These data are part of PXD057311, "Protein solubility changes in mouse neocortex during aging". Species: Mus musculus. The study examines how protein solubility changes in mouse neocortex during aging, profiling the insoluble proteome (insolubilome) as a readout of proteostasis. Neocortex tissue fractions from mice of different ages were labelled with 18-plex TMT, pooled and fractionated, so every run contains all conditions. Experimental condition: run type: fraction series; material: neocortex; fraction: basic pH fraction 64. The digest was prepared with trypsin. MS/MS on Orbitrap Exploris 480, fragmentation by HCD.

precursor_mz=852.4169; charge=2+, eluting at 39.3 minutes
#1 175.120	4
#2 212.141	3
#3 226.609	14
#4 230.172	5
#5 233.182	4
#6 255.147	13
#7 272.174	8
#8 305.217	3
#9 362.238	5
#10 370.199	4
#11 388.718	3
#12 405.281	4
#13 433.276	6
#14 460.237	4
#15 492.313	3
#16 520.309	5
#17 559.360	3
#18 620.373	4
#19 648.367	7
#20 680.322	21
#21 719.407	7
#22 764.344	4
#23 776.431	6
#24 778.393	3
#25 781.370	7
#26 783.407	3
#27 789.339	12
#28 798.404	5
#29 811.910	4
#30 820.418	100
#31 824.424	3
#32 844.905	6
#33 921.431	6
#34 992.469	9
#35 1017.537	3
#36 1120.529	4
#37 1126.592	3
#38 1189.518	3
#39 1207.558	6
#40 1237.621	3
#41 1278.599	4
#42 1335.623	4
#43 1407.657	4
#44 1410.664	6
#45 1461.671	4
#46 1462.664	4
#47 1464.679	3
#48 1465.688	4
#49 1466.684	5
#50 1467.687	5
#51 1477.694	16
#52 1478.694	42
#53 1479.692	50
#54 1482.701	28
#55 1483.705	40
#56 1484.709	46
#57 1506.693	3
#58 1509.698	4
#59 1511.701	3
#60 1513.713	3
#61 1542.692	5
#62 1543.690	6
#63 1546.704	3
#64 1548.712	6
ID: (tmtpro)-GASQAGM(ox)TGYGMPR (99%)
Formula: C64[13C]7H115N19[15N]2O23S2 | Monoisotopic mass: 1702.8092 Da | Precursor error: +5.9 ppm | Stretches of unproven order: G9-Y10, G11-M12
Ions assigned: y1 = 175.120; y2-17 = 255.147; y2 = 272.174; whole tag = 305.217; b1 = 362.238; a2 = 405.281; b2 = 433.276; y4 = 460.237; a3 = 492.313; b3 = 520.309; a4 = 620.373; b4 = 648.367; y6 = 680.322; b5 = 719.407; y7-17 = 764.344; b6 = 776.431; y7 = 781.370; precursor-64^2+ = 820.418; y9-64 = 921.431; y10-64 = 992.469; b9-64 = 1017.537; y11-64 = 1120.529; y12-64 = 1207.558; b11-64 = 1237.621; y13-64 = 1278.599; b13-18 = 1511.701